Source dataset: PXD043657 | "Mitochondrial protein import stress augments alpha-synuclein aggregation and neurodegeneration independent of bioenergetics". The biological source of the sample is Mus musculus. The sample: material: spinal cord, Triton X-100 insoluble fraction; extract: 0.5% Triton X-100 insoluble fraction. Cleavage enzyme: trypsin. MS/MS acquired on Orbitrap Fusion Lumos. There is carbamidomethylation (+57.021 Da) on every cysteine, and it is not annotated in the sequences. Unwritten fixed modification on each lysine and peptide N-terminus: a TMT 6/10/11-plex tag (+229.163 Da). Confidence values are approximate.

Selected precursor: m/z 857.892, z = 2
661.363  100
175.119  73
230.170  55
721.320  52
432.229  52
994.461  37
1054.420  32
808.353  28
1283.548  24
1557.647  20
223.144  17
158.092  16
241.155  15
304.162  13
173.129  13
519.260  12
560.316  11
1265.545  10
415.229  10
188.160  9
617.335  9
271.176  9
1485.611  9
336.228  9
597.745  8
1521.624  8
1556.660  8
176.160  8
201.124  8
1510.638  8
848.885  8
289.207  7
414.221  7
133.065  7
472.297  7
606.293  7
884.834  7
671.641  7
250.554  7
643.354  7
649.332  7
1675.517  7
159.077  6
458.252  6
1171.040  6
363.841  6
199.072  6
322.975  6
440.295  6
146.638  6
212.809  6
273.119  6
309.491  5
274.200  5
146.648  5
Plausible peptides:
1. SDSSDSMDTGAGSIR (99%)
Modified residues: only the fixed ones | Formula: C63[13C]4H112N19[15N]O30S | Calculated mass: 1713.7678 Da | Intensity explained: 67% | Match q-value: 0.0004 | From protein: ATPase inhibitor, mitochondrial (Atp5if1, O35143) | Position in protein: 27-41 | Observed mass: 1713.769 Da | Specificity: one end was not made by the enzyme | Stretches of unproven order: S1-D2, M7-D8, G10-I14
Peak annotations: y7+ (661.363) | y1+ (175.119) | whole tag (230.170) | b5+ (721.320) | b2+ (432.229) | y10+ (994.461) | b8+ (1054.420) | b6+ (808.353) | y1-NH3+ (158.092) | internal SI-CO (173.129) | b3+ (519.260) | y6+ (560.316) | y13-H2O+ (1265.545) | y4-NH3+ (415.229) | y2-NH3+ (271.176) | internal SI (201.124) | p-H2O++ (848.885) | a1+ (289.207) | b2-H2O+ (414.221) | b4+ (606.293) | y7-H2O+ (643.354) | internal TG (159.077) | internal GAGS (273.119)